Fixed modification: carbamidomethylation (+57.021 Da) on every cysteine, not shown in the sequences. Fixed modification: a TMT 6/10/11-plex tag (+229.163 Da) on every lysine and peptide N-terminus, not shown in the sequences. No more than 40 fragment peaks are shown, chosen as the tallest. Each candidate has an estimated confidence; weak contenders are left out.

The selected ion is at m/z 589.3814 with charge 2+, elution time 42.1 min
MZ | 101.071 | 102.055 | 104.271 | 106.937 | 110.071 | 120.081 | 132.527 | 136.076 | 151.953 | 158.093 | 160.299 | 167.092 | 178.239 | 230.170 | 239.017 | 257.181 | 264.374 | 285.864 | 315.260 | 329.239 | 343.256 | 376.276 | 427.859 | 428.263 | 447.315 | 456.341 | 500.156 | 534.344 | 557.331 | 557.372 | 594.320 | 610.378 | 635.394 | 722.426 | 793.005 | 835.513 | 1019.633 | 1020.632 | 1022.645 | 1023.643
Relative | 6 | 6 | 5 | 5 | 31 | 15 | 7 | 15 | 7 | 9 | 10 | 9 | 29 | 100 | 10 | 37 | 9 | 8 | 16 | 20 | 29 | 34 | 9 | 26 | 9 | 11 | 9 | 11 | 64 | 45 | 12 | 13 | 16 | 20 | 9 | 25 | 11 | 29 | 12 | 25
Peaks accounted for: y1 (376.276), y2 (447.315), y3 (534.344), y4 (635.394), y5 (722.426), y6 (835.513), b1 (343.256), b2 (456.341), a1 (315.260), intact tag (230.170)
Best candidate: LLSTSAK [near certain]
PTMs: only the fixed ones; Theoretical neutral mass: 1176.7484 Da; Explained intensity: 35%; Backbone bonds with an ion: 6 of 6; Protein: Ubiquitin conjugating enzyme E2 E1 (UBE2E1, A0ABI7WZA0); Residues: 287-293; Measured neutral mass: 1176.748 Da

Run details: The analysed material came from Felis catus. Experimental condition: material: kidney medulla. Digestion protease: trypsin. Mass spectrometer: Orbitrap Fusion Lumos.